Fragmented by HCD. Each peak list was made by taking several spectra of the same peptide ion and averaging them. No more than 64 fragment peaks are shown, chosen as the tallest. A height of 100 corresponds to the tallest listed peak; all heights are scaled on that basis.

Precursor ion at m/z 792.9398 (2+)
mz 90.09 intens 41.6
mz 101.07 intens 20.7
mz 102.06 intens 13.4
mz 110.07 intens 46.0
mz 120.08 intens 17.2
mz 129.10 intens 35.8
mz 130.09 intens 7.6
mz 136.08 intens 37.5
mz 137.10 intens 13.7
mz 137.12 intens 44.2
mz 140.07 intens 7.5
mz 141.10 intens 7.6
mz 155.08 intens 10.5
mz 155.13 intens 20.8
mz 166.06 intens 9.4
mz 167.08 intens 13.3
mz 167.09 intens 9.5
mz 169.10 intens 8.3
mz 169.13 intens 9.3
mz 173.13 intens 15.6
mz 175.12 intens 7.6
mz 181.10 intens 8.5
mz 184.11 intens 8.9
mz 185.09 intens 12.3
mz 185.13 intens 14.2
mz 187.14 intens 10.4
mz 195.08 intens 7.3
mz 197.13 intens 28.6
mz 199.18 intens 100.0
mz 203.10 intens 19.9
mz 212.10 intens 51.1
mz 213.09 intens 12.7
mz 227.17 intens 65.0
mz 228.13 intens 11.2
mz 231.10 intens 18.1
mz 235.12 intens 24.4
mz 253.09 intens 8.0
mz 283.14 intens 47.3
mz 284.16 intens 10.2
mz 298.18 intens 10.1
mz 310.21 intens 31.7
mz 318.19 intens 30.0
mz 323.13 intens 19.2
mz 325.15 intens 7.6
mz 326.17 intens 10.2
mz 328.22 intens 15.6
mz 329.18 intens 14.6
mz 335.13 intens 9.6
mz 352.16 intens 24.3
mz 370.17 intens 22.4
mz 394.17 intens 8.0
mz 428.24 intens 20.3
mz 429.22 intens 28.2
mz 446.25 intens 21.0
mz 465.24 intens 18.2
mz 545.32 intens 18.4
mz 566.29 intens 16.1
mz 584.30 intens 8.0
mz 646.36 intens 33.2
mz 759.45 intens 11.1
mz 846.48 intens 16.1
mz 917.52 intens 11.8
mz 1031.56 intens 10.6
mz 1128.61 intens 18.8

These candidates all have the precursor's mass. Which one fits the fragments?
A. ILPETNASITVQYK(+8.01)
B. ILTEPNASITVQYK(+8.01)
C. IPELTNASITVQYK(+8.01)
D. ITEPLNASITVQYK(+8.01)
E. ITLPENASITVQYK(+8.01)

B
Matches (b and y ions) = 10 for A, 12 for B, 9 for C, 9 for D and 10 for E.

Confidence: 0.99
Assignments:
101.07: Imm-Q
102.06: Imm-E
136.08: Imm-Y
137.12: y1-H2O
155.13: y1
199.18: a2
227.17: b2
283.14: PNA internal
310.21: b3-H2O
318.19: y2
328.22: b3
329.18: TVQ internal
370.17: PNAS internal
428.24: y3-H2O
429.22: y3-NH3
446.25: y3
545.32: y4
584.30: PNASIT internal
646.36: y5
759.45: y6
846.48: y7
917.52: y8
1031.56: y9
1128.61: y10